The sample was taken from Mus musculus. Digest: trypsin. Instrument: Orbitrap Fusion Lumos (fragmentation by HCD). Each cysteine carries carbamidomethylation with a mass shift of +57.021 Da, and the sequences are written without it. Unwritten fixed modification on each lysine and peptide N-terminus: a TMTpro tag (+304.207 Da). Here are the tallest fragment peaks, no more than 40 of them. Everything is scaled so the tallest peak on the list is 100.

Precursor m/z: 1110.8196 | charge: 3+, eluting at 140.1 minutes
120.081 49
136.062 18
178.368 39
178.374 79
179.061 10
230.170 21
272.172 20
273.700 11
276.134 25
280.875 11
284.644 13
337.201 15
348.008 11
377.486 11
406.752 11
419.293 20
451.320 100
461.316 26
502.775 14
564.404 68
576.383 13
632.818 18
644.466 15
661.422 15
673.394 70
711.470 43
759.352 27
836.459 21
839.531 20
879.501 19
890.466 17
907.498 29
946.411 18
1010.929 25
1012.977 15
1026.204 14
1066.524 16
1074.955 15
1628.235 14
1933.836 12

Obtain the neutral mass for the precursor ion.
Neutral mass = 3 × (m/z − 1.00728) = 3329.437 Da.

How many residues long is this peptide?
Residues: 21.

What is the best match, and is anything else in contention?
RPDYAPMES(ph)S(ph)DEEDEEFQFIK
Assignment confidence: 99%

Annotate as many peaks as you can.
- 451.320: y1
- 673.394: b3
- 564.404: y2
- 120.081: imm F
- 711.470: y3
- 907.498: b5
- 461.316: b1
- 276.134: internal FQ
- 836.459: b4
- 839.531: y4
- 879.501: a5
- 632.818: b8(2+)
- 890.466: b5-NH3
- 337.201: b3(2+)
- 502.775: b6(2+)

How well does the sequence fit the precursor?
Using the theoretical m/z of 1110.8197, one obtains an error of -0.1 ppm.

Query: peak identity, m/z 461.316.
m/z 461.316, ion b1, the first residue (R), charge 1+.

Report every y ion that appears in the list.
y1, y2, y3 and y4.

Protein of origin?
Microfibrillar-associated protein 1A (Mfap1a, C0HKD8), residues 44 to 64.